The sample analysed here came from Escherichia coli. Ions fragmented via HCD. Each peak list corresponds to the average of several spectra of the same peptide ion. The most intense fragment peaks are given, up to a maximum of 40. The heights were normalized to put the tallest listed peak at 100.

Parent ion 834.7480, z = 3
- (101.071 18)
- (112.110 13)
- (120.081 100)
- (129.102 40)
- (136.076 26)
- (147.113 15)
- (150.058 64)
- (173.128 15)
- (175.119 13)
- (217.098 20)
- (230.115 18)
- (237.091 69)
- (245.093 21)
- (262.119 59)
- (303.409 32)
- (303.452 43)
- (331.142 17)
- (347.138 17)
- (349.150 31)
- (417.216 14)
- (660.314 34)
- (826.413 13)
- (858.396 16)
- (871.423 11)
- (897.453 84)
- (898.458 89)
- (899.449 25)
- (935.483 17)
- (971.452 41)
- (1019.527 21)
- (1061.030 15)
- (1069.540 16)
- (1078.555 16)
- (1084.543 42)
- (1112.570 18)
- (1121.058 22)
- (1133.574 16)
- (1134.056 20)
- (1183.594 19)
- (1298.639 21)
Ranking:
- FNSLTKEQQQDVITRTFTQSM (90%)
Intensity explained: 52% | Organism: Escherichia coli
Annotated peaks:
- (101.071 18) <Imm-Q>
- (112.110 13) <?>
- (120.081 100) <Imm-F>
- (129.102 40) <?>
- (136.076 26) <?>
- (147.113 15) <?>
- (150.058 64) <y(1)>
- (173.128 15) <?>
- (175.119 13) <?>
- (217.098 20) <?>
- (230.115 18) <int. TQ>
- (237.091 69) <y(2)>
- (245.093 21) <b(2)-NH3>
- (262.119 59) <b(2)>
- (303.409 32) <?>
- (303.452 43) <?>
- (331.142 17) <b(3)-H2O>
- (347.138 17) <y(3)-H2O>
- (349.150 31) <b(3)>
- (417.216 14) <?>
- (660.314 34) <b(11)²⁺>
- (826.413 13) <?>
- (858.396 16) <?>
- (871.423 11) <?>
- (897.453 84) <?>
- (898.458 89) <?>
- (899.449 25) <?>
- (935.483 17) <?>
- (971.452 41) <y(8)>
- (1019.527 21) <?>
- (1061.030 15) <b(18)-NH3²⁺>
- (1069.540 16) <b(18)²⁺>
- (1078.555 16) <?>
- (1084.543 42) <y(9)>
- (1112.570 18) <?>
- (1121.058 22) <y(19)²⁺>
- (1133.574 16) <b(19)²⁺>
- (1134.056 20) <?>
- (1183.594 19) <?>
- (1298.639 21) <y(11)>